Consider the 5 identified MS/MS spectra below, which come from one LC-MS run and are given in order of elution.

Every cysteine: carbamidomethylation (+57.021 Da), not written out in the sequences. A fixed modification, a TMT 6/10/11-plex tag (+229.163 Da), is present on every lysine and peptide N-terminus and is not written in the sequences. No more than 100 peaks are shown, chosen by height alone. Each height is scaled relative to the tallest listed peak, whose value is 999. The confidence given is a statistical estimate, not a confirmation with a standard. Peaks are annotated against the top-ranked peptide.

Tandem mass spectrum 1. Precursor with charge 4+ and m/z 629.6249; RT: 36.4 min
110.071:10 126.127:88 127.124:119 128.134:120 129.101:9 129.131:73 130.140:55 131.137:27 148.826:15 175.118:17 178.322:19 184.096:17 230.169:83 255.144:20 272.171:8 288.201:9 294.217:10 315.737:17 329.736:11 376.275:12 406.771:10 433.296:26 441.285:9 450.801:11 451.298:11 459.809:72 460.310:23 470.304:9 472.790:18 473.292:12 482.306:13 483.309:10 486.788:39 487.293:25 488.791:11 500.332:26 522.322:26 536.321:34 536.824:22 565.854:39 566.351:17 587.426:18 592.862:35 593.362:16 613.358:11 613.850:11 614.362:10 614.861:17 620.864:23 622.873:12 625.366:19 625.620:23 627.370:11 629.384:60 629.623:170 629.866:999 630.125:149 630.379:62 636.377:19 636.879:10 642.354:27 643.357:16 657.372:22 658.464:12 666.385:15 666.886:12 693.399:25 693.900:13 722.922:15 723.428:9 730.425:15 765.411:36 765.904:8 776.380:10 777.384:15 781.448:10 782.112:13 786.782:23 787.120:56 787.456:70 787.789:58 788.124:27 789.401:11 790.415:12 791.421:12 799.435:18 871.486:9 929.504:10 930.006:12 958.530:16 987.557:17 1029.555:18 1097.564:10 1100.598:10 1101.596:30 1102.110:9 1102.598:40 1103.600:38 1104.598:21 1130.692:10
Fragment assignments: 376.28 (y1 +K), 433.30 (y2 +G), 459.81 (y4(2+) +QK), 1130.69 (y6 +PD), 565.85 (y6(2+)), 622.87 (y7(2+) +N), 666.39 (y8(2+) +S), 722.92 (y9(2+) +L), 929.50 (y13(2+)), 587.43 (b1 +K), 294.22 (b1(2+)), 658.46 (b2 +A), 329.74 (b2(2+)), 406.77 (b4(2+) +PG), 486.79 (b5(2+) +C), 536.32 (b6(2+) +V), 592.86 (b7(2+) +L), 636.38 (b8(2+) +S), 693.40 (b9(2+) +N), 799.44 (b11(2+) +PD), 451.30 (y4-NH3(2+)), 657.37 (y8-H2O(2+)), 627.37 (b8-H2O(2+)), 625.37 (prec-NH3(4+)), 629.62 (prec(4+)), 230.17 (whole tag), 126.13 (reporter), 127.12 (reporter), 128.13 (reporter), 129.13 (reporter), 130.14 (reporter), 131.14 (reporter), 460.31 (y4(2+) iso1), 487.29 (b5(2+) iso1), 536.82 (b6(2+) iso1), 566.35 (y6(2+) iso1), 593.36 (b7(2+) iso1), 625.62 (prec-NH3(4+) iso1), 636.88 (b8(2+) iso1), 666.89 (y8(2+) iso1), 693.90 (b9(2+) iso1), 723.43 (y9(2+) iso1), 930.01 (y13(2+) iso1)
Possible sequences:
  KAPGCVLSNPDQKGK (confidence 0.99)
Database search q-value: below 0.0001
Protein: Nuclear factor 1 C-type (NFIC, P08651)

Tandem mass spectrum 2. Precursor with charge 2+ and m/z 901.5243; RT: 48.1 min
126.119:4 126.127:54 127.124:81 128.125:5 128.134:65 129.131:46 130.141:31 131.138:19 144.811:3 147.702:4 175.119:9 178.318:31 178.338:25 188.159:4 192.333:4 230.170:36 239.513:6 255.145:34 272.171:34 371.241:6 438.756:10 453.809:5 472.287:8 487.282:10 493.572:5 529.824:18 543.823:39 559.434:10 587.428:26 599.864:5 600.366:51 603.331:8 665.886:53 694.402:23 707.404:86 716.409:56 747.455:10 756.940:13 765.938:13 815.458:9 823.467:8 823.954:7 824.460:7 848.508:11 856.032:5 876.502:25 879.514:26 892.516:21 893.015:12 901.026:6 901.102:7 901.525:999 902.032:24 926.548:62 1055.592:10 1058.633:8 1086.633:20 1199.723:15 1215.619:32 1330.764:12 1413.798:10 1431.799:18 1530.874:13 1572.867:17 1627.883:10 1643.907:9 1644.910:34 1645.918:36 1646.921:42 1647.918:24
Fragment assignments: 175.12 (y1 +R), 272.17 (y2 +P), 371.24 (y3 +V), 472.29 (y4 +T), 603.33 (y5 +M), 716.41 (y6 +I), 926.55 (y8 +PI), 1055.59 (y9 +E), 1215.62 (y10 +C), 587.43 (b1 +K), 747.46 (b2 +C), 876.50 (b3 +E), 1086.63 (b5 +PI), 543.82 (b5(2+)), 1199.72 (b6 +I), 600.37 (b6(2+)), 1330.76 (b7 +M), 665.89 (b7(2+)), 1431.80 (b8 +T), 1530.87 (b9 +V), 765.94 (b9(2+)), 255.15 (y2-NH3), 1413.80 (b8-H2O), 707.40 (b8-H2O(2+)), 756.94 (b9-H2O(2+)), 559.43 (a1), 848.51 (a3), 892.52 (prec-H2O(2+)), 901.53 (prec(2+)), 230.17 (whole tag), 126.12 (reporter), 126.13 (reporter), 127.12 (reporter), 128.13 (reporter), 128.13 (reporter), 129.13 (reporter), 130.14 (reporter), 131.14 (reporter), 893.02 (prec-H2O(2+) iso1), 902.03 (prec(2+) iso1)
Possible sequences:
  KCEPIIMTVPR (confidence 0.99)
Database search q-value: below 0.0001

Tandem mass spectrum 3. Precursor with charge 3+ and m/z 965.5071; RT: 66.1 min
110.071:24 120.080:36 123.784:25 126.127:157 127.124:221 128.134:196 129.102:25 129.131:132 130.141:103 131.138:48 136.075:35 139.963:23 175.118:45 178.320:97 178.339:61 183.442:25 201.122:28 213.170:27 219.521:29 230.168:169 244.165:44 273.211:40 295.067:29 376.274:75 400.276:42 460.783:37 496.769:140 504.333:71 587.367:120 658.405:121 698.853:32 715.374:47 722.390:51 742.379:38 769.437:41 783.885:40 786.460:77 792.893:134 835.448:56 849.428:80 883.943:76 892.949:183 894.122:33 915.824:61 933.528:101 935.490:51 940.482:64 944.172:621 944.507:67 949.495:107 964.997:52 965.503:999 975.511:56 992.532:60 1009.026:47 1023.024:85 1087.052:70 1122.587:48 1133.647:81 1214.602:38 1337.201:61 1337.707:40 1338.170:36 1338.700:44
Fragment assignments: 376.27 (y1 +K), 504.33 (y2 +Q), 400.28 (b2 +AV), 992.53 (b7), 496.77 (b7(2+)), 698.85 (b11(2+)), 792.89 (b13(2+) +ST), 849.43 (b14(2+) +I), 892.95 (b15(2+) +S), 949.50 (b16(2+) +L), 1023.02 (b17(2+) +F), 1087.05 (b18(2+) +Q), 587.37 (y3-CH4SO), 658.41 (y4-CH4SO), 786.46 (y5-CH4SO), 933.53 (y6-CH4SO), 1133.65 (y8-CH4SO), 975.51 (b7-NH3), 783.89 (b13-H2O(2+)), 883.94 (b15-H2O(2+)), 940.48 (b16-H2O(2+)), 273.21 (a1), 944.17 (prec-CH4SO(3+)), 965.50 (prec(3+)), 120.08 (F immonium), 136.08 (Y immonium), 230.17 (whole tag), 126.13 (reporter), 127.12 (reporter), 128.13 (reporter), 129.13 (reporter), 130.14 (reporter), 131.14 (reporter), 944.51 (prec-CH4SO(3+) iso1)
Possible sequences:
  AVTGYRDPYSGSTISLFQAM[Oxidation]QK (confidence 0.99)
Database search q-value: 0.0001
Protein: Plectin (PLEC, Q15149)

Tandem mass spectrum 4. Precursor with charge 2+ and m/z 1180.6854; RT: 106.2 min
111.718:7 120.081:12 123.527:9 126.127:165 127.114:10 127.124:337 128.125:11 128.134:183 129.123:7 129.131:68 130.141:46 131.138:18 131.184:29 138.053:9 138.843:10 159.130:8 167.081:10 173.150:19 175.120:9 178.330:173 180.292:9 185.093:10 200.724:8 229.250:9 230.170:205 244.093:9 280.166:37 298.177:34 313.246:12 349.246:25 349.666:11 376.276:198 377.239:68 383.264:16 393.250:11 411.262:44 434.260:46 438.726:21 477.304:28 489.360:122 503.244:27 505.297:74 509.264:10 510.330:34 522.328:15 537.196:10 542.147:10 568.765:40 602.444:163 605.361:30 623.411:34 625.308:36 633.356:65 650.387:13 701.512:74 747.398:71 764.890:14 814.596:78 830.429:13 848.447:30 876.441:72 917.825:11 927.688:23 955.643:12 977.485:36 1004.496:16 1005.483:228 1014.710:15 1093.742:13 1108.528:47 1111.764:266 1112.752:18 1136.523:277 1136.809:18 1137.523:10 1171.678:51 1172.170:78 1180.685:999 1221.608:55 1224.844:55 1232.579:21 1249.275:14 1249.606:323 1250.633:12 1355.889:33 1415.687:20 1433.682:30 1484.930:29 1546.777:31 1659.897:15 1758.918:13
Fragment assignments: 376.28 (y1 +K), 489.36 (y2 +L), 602.44 (y3 +L), 701.51 (y4 +V), 814.60 (y5 +L), 927.69 (y6 +I), 1014.71 (y7 +S), 1111.76 (y8 +P), 1224.84 (y9 +L), 1355.89 (y10 +M), 1484.93 (y11 +E), 377.24 (b1 +F), 434.26 (b2 +G), 505.30 (b3 +A), 633.36 (b4 +Q), 747.40 (b5 +N), 876.44 (b6 +E), 1005.48 (b7 +E), 1136.52 (b8 +M), 1249.61 (b9 +L), 1433.68 (b11 +PS), 1546.78 (b12 +I), 1758.92 (b14 +LV), 1232.58 (b9-NH3), 1415.69 (b11-H2O), 349.25 (a1), 477.30 (a3), 605.36 (a4), 848.45 (a6), 977.49 (a7), 1108.53 (a8), 1221.61 (a9), 1171.68 (prec-H2O(2+)), 1180.69 (prec(2+)), 167.08 (internal PS-H2O), 185.09 (internal PS), 244.09 (internal NE), 280.17 (internal LPS-H2O), 298.18 (internal LPS), 411.26 (internal LPSI), 510.33 (internal PSILV), 623.41 (internal PSILVL), 120.08 (F immonium), 230.17 (whole tag), 126.13 (reporter), 127.12 (reporter), 128.13 (reporter), 128.13 (reporter), 129.13 (reporter), 130.14 (reporter), 131.14 (reporter), 1137.52 (b8 iso1), 1172.17 (prec-H2O(2+) iso1)
Possible sequences:
  FGAQNEEMLPSILVLLK (confidence 0.99)
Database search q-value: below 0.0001
Protein: Coatomer subunit gamma-1 (COPG1, Q9Y678)

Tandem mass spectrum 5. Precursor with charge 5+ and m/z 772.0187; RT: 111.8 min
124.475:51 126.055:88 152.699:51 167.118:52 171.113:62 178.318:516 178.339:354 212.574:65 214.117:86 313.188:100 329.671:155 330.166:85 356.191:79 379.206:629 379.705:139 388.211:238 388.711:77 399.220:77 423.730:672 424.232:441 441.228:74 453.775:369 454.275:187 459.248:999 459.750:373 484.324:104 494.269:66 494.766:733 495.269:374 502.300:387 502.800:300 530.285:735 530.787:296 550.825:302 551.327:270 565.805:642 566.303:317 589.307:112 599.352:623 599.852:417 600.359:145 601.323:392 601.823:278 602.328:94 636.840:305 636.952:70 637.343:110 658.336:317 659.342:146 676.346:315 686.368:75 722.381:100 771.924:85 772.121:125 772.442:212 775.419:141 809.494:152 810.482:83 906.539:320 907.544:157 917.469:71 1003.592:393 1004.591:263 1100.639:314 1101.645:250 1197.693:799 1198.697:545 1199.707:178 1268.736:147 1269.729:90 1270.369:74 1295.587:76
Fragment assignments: 484.32 (y4), 809.49 (y7 +PVE), 906.54 (y8 +P), 453.78 (y8(2+)), 1003.59 (y9 +P), 502.30 (y9(2+)), 1100.64 (y10 +P), 550.83 (y10(2+)), 1197.69 (y11 +P), 599.35 (y11(2+)), 1268.74 (y12 +A), 676.35 (b6), 775.42 (b7 +V), 658.34 (b6-H2O), 214.12 (internal AAA), 313.19 (internal VAAA), 330.17 (internal TEV), 399.22 (internal AVVE), 454.28 (y8(2+) iso1), 502.80 (y9(2+) iso1), 551.33 (y10(2+) iso1), 599.85 (y11(2+) iso1), 600.36 (y11(2+) iso2), 659.34 (b6-H2O iso1), 907.54 (y8 iso1), 1004.59 (y9 iso1), 1101.65 (y10 iso1), 1198.70 (y11 iso1), 1199.71 (y11 iso2), 1269.73 (y12 iso1)
Possible sequences:
  GSSGASVAAAAAAAVAVVESMVTATEVAPPPPPVEVPIR (confidence 0.90)
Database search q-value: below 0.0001
Protein: Chromodomain-helicase-DNA-binding protein 4 (CHD4, Q14839)

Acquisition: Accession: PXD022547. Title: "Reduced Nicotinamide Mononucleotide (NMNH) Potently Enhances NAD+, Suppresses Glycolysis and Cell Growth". Sampled organism(s): Homo sapiens. The peptides come from proteins digested with trypsin. Instrument: Orbitrap Fusion Lumos (fragmentation by HCD).